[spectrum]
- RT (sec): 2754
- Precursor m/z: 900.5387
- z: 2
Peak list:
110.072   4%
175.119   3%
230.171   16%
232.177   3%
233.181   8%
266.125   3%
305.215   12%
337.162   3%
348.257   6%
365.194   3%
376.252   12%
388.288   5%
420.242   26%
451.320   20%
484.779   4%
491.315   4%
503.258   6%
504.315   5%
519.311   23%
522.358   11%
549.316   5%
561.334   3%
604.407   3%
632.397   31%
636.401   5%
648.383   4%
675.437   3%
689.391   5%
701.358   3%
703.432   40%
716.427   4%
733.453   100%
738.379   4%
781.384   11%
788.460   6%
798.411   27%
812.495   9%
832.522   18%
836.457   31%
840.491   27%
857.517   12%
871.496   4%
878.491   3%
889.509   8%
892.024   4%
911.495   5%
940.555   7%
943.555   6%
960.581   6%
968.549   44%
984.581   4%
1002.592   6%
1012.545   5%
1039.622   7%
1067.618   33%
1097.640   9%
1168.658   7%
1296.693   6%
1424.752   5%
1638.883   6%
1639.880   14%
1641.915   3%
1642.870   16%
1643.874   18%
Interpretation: [+304.2071]-DVLAHQVPNAK[+304.2071]
How sure: very high
Alternative assignments: none
Modified residues: a TMTpro tag on the N-terminus and a TMTpro tag on K11 | Monoisotopic mass: 1799.0551 Da | Bonds covered: 10 of 10 | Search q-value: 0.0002 | Protein match: Ribosome biogenesis protein NOP53 (NOP53, Q9NZM5) | Position in protein: 133-143 | Species: Homo sapiens | Precursor neutral mass: 1799.063 Da
Interpreted peaks: 451.320 y1+ | 522.358 y2+ | 636.401 y3+ | 733.453 y4+ | 832.522 y5+ | 960.581 y6+ | 1097.640 y7+ | 420.242 b1+ | 519.311 b2+ | 632.397 b3+ | 703.432 b4+ | 840.491 b5+ | 968.549 b6+ | 484.779 b6++ | 1067.618 b7+ | 716.427 y4-NH3+ | 943.555 y6-NH3+ | 491.315 a2+ | 675.437 a4+ | 812.495 a5+ | 940.555 a6+ | 1039.622 a7+ | 892.024 prec-NH3++ | 266.125 int(HQ) | 337.162 int(AHQ) | 365.194 int(HQV) | 110.072 imm(H) | 305.215 cleaved tag
Probable co-eluting peptide: [+304.2071]-AQGAGVTLPPTPSGSR, charge 2, m/z 900.50; its peaks: 175.119 y1+ | 503.258 y5+ | 561.334 b3+ | 689.391 b5+ | 701.358 y7+ | 788.460 b6+ | 798.411 y8+ | 889.509 b7+ | 911.495 y9+ | 1002.592 b8+ | 1012.545 y10+ | 1296.693 y14+ | 1424.752 y15+

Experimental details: Conditions of this sample: organism: Homo sapiens; influenza A virus; strain: A549; material: cells; fraction: F13. Protease for the digest: trypsin. Fragmentation type: HCD.